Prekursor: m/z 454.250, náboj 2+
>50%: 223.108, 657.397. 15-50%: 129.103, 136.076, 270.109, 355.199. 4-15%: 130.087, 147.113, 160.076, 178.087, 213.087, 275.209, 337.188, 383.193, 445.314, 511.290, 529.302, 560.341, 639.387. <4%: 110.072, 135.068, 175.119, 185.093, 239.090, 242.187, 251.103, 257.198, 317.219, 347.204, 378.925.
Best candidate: SYPDGLKK
Match probability: 0.99
Alternative assignments: none found
Chemical formula: C41H66N10O13
Intensity explained: 85%
Measured neutral mass: 906.485 Da
Order not shown by the fragments: S1-Y2, G5-L6
Annotation: y1 +K 147.113, y2 +K 275.209, y4 +GL 445.314, y5 +D 560.341, y6 +P 657.397, b2 +SY 251.103, y1-H2O 129.103, y1-NH3 130.087, y2-H2O 257.198, y6-H2O 639.387, a2 223.108, int(PD-CO) 185.093, int(PD) 213.087, int(LK) 242.187, int(PDG) 270.109, int(PDGL) 383.193, int(PDGLK) 511.290, immonium Y 136.076

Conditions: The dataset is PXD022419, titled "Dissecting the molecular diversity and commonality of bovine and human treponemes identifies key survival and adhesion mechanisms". Proteins were subjected to digestion with trypsin. Spectra from Q Exactive.